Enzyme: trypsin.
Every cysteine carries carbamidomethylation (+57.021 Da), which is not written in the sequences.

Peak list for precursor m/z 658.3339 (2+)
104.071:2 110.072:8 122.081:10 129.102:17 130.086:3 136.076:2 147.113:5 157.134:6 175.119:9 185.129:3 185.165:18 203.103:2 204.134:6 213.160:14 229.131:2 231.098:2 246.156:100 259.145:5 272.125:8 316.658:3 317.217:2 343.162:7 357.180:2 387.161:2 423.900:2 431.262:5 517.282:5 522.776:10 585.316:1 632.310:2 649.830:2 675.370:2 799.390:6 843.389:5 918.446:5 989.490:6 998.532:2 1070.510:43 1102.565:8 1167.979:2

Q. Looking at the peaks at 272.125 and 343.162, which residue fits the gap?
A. The gap equals 71.037 and corresponds to alanine (A), which has a residue mass of 71.037.

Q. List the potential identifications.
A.
* GVDALLDDRDAR, probability 99%

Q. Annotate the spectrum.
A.
mz,ion
129.10,a2
157.13,internal-AL-CO
175.12,y1
185.13,internal-AL
229.13,y2-NH3
246.16,y2
272.13,b3
343.16,b4
387.16,internal-DDR
517.28,y4
522.78,y9^2
632.31,y5
799.39,b8
843.39,y7-NH3
1070.51,b10

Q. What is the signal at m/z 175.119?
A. The identity of the m/z 175.119 peak is y1: the last residue (R), charge 1+.

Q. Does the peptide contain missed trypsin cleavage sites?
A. The count is 1, after R9.

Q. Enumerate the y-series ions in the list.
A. y1, y2, y4, y5 and y9.